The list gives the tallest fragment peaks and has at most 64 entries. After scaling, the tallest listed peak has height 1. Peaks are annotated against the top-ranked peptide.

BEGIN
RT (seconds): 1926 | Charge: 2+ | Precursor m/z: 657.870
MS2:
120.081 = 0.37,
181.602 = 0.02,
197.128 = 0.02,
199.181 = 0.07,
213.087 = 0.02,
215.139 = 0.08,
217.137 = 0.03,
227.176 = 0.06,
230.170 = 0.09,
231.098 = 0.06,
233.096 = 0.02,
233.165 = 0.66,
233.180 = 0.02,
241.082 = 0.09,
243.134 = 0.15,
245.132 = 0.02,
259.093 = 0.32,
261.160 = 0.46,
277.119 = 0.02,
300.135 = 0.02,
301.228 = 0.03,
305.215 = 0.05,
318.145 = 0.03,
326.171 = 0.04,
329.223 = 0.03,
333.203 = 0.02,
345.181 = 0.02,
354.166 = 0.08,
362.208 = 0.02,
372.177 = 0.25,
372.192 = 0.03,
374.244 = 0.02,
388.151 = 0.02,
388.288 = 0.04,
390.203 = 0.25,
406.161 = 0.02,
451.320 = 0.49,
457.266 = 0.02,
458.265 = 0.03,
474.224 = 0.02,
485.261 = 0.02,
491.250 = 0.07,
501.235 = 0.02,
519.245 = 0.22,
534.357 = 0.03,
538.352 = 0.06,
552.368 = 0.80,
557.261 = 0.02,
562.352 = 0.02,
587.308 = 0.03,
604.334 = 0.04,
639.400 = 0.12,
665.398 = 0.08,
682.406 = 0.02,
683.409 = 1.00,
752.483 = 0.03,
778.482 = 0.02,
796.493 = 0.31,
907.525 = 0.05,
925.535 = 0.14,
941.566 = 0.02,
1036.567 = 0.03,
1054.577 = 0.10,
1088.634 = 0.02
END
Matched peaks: 120.081 (immonium F), 215.139 (internal LE-CO), 217.137 (internal IM-CO), 231.098 (internal EE-CO), 233.096 (internal MT), 233.165 (a2), 241.082 (internal EE-H2O), 243.134 (internal LE), 245.132 (internal IM), 259.093 (internal EE), 261.160 (b2), 305.215 (whole tag), 354.166 (internal LEE-H2O), 362.208 (a3), 372.177 (internal LEE), 372.192 (b3-H2O), 390.203 (b3), 451.320 (y1), 485.261 (internal LEEI), 491.250 (a4), 501.235 (b4-H2O), 519.245 (b4), 534.357 (y2-H2O), 552.368 (y2), 665.398 (y3-H2O), 683.409 (y3), 778.482 (y4-H2O), 796.493 (y4), 907.525 (y5-H2O), 925.535 (y5), 1036.567 (y6-H2O), 1054.577 (y6)
Assignment: FLEEIMTK[TMTpro] (99%)
Mods: a TMTpro tag on K8
Chemical formula: C54[13C]7H100N10[15N]2O17S
Matched intensity: 86%
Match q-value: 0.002
Observed mass: 1313.725 Da
Order not fixed by the main ion series: F1-L2

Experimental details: The biological material was derived from Mus musculus. The proteins underwent trypsin digestion. Instrument = Orbitrap Eclipse; fragmentation = HCD.